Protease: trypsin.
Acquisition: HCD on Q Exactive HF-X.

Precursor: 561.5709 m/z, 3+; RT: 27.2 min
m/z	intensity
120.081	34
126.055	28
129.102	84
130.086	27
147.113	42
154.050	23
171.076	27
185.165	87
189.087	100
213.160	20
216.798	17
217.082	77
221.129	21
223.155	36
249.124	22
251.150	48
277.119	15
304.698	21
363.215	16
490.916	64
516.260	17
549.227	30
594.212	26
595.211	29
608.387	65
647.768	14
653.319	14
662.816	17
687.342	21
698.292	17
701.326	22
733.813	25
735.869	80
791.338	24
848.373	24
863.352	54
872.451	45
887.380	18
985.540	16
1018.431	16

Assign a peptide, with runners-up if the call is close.
SEATFEMSM(+15.99)HHTMK, 0.95

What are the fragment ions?
F immonium: 120.081
y1-H2O: 129.102
y1-NH3: 130.086
y1: 147.113
a2: 189.087
b2: 217.082
y4: 516.260
y10(2+): 647.768
y5: 653.319
y11(2+): 698.292
y12(2+): 733.813
y7: 887.380
y8: 1018.431